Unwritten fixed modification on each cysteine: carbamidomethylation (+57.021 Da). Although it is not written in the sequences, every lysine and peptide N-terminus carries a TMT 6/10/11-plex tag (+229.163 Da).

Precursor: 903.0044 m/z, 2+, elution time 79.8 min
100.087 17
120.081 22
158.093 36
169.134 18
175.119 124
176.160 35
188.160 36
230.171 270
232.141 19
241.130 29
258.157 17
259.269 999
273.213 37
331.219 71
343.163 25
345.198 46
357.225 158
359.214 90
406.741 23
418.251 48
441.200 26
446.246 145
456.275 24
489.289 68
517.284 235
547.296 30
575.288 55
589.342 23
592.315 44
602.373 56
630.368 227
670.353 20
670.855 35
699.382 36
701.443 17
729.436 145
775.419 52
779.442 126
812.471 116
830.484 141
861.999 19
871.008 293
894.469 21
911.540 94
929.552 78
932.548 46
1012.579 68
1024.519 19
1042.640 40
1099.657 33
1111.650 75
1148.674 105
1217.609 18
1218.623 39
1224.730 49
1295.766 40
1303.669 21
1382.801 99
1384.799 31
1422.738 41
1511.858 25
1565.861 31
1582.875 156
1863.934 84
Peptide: ESAIVTVIGLGDVM(ox)R [0.99]
Modified residues: oxidation on M14
Mass error: -1.4 ppm
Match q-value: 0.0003
Fragment matches: 871.008 -> parent-CH4SO++, 230.171 -> intact tag, 517.284 -> b3+, 630.368 -> b4+, 357.225 -> y3-CH4SO+, 729.436 -> b5+, 446.246 -> b2+, 830.484 -> b6+, 175.119 -> y1+, 812.471 -> b6-H2O+, 1382.801 -> y14-CH4SO+, 911.540 -> b7-H2O+, 359.214 -> b1+, 929.552 -> b7+, 1111.650 -> y11-CH4SO+, 331.219 -> a1+, 489.289 -> a3+, 1012.579 -> y10-CH4SO+, 602.373 -> a4+, 1224.730 -> y12-CH4SO+, 418.251 -> a2+, 1042.640 -> b8+, 1295.766 -> y13-CH4SO+, 699.382 -> y7-CH4SO+, 158.093 -> y1-NH3+, 1099.657 -> b9+, 1384.799 -> b12+, 343.163 -> internal-GLGD, 258.157 -> y2-CH4SO+, 701.443 -> a5+

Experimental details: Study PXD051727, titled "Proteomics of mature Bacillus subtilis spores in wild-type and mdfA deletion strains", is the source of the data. Organism: Bacillus subtilis PY79. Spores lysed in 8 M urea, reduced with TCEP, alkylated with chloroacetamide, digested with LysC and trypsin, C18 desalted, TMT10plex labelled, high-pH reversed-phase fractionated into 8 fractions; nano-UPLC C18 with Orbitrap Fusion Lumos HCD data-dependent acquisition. Conditions of this sample: strain: PY79; material: mature spores; extract: high pH reversed-phase peptide fraction; fraction: 4. The sample was digested using trypsin.